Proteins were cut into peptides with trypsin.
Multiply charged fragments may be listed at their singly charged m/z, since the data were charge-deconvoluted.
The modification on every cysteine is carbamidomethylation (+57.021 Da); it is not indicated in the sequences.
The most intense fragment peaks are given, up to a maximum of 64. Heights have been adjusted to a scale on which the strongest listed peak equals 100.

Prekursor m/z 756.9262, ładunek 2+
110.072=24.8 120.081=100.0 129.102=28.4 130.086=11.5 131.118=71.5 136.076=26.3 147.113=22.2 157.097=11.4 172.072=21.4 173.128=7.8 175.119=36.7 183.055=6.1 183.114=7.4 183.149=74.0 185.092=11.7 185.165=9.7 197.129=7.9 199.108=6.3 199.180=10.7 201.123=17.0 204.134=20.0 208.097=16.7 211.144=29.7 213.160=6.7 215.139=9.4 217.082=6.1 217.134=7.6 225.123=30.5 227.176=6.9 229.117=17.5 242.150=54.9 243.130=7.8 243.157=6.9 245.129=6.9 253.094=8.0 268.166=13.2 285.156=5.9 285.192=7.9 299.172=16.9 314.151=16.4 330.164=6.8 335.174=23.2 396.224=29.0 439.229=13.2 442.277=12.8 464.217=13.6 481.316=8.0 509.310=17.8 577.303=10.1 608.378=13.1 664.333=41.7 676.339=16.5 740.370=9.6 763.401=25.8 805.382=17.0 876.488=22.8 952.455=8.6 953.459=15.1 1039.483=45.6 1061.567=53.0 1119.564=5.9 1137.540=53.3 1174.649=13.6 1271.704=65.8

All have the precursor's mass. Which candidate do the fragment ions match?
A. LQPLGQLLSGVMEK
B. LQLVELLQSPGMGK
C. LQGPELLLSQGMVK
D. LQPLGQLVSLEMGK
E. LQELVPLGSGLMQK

D, which is LQPLGQLVSLEMGK. Matched b and y ions: 8 for A, 5 for B, 5 for C, 13 for D and 3 for E.

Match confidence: 99%
Peak annotations: y1-H2O = 129.102; y1-NH3 = 130.086; y1 = 147.113; y2 = 204.134; b2-NH3 = 225.123; b2 = 242.150; int. PLG = 268.166; int. LGQ = 299.172; int. SLE = 330.164; y3 = 335.174; int. QPLG = 396.224; y4 = 464.217; a5 = 481.316; b5 = 509.310; y5 = 577.303; int. PLGQLV = 608.378; y6 = 664.333; y7 = 763.401; y8 = 876.488; y10 = 1061.567; y11 = 1174.649; y12 = 1271.704